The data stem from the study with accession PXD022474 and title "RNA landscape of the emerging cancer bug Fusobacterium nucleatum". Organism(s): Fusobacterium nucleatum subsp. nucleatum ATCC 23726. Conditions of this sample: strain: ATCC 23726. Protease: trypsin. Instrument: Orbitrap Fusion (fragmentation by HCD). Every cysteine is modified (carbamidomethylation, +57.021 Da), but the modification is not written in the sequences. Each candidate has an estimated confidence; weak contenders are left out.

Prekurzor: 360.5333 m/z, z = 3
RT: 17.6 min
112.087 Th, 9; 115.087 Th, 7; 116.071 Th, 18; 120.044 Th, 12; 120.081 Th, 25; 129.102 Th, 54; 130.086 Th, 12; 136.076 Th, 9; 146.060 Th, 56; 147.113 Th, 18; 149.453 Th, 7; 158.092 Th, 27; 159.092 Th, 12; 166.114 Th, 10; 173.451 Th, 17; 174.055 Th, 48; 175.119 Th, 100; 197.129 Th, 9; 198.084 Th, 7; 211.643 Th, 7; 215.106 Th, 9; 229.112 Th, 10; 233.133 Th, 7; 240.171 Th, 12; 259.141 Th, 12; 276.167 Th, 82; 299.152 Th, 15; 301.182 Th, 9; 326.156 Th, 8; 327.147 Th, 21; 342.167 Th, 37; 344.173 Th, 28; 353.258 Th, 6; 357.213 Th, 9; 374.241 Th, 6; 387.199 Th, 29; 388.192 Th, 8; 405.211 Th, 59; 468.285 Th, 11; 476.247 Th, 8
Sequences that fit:
- KKIDW[Trp->Kynurenin]ETR, probability 90%
Mods: oxidation to kynurenine on W5
Molecular formula: C47H78N14O15
Matched intensity: 51%
Backbone bonds with an ion: 5 of 7
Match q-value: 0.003
Neutral mass: 1078.578 Da
Residues the ladder does not order: I3-W5
Identified fragments:
y1 175.119
y2 276.167
y3 405.211
y7++ 476.247
b2++ 129.102
y1-NH3 158.092
y2-NH3 259.141
y3-H2O 387.199
b2-NH3 240.171
b3-NH3 353.258
b4-NH3 468.285
int(KID) 357.213
imm. R-NH3 112.087
imm. W 159.092